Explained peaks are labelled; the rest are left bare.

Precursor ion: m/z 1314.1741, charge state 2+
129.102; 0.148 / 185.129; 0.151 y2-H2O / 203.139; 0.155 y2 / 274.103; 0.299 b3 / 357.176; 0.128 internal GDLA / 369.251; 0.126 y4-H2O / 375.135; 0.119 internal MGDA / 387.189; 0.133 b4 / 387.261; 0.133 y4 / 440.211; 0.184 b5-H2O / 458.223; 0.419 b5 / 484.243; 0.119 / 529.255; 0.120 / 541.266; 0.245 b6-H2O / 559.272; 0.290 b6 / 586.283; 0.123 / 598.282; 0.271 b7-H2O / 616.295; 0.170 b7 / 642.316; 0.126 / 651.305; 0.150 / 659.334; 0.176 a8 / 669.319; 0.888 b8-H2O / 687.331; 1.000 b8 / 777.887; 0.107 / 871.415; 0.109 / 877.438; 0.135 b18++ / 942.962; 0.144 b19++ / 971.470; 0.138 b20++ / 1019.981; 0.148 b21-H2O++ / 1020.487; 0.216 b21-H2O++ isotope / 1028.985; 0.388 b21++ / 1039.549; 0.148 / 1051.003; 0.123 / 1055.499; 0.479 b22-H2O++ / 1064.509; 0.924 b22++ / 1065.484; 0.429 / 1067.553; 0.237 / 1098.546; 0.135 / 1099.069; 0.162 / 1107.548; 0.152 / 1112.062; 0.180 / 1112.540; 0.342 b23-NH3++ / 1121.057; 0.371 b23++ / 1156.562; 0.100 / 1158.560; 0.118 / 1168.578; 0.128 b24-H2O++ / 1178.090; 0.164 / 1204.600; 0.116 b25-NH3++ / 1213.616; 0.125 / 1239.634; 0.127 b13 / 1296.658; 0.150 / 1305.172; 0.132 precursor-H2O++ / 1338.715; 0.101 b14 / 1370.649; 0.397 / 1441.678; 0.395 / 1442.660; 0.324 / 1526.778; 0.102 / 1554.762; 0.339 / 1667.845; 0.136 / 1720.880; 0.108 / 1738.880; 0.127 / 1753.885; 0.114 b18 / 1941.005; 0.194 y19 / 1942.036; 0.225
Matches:
1. TGDLATGAPGEIRVNTAEMGDAIIAAL, high
PTMs: none
Elemental formula: C111H187N31O40S
Explained intensity: 63%
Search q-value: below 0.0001
Source protein: 3-isopropylmalate dehydrogenase (leuB, B2UQ84)
Residues: 343-369
Organism: Akkermansia muciniphila
Precursor neutral mass: 2626.334 Da

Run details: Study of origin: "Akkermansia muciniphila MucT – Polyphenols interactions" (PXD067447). The analysed material came from Akkermansia muciniphila ATCC BAA-835. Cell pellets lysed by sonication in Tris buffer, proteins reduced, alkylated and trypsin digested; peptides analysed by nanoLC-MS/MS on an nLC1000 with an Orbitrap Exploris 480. The sample: strain: MucT (ATCC BAA-835); material: cells; medium: basal medium; treatment: vehicle control; time: 21 h. For digestion, trypsin was used. These are HCD spectra acquired on Orbitrap Exploris 480.